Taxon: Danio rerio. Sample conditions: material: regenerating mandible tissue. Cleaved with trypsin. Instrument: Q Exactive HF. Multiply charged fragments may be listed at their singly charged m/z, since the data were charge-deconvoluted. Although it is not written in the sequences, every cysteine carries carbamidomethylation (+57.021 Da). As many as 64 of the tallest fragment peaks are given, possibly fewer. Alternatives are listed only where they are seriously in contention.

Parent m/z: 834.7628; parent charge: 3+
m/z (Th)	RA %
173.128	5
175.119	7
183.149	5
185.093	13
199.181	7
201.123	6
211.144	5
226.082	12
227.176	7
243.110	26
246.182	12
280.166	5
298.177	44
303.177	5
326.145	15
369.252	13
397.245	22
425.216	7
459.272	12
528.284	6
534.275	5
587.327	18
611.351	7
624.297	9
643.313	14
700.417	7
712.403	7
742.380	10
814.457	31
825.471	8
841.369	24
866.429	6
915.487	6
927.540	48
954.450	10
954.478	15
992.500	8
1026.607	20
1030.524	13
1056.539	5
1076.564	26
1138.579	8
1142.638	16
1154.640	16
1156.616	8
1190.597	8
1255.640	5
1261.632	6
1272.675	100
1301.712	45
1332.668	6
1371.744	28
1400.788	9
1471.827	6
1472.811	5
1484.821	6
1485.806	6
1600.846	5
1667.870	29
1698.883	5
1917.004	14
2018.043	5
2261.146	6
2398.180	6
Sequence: NQTVTETQEAVFSLELTHLDVK
Probability correct: 0.99
Monoisotopic mass: 2501.2649 Da
Explained intensity: 22%
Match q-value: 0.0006
Protein match: Titin isoform X1 (ttn.2, A0AC58GHF7)
Observed mass: 2501.267 Da
Fragment assignments: y11 = 1301.712, b2 = 243.110, y10 = 1154.640, b3-H2O = 326.145, y18++ = 1030.524, b2-NH3 = 226.082, y2 = 246.182, y12 = 1400.788, y7 = 825.471, b4-H2O = 425.216, y6 = 712.403, y5 = 611.351, y13 = 1471.827, y16++ = 915.487, y14 = 1600.846